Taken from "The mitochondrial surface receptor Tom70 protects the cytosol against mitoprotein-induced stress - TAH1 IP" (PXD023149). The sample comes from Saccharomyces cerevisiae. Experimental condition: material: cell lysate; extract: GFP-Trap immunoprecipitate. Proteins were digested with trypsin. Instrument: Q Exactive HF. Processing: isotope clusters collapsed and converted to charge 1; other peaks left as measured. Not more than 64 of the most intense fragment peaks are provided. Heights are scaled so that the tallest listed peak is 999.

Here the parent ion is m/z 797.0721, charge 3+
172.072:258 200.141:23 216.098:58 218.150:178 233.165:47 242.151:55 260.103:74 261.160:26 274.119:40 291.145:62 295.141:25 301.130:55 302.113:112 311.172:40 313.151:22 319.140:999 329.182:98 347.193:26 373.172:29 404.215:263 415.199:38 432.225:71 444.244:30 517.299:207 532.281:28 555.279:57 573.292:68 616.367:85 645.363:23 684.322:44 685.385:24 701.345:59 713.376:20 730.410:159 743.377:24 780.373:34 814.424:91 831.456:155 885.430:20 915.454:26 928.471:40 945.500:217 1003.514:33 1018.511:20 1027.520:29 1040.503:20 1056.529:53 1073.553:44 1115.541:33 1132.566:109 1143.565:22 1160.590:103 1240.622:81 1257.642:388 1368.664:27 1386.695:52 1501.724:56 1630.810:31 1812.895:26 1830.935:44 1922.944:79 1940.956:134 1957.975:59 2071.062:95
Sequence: unassigned
Measured neutral mass: 2388.194 Da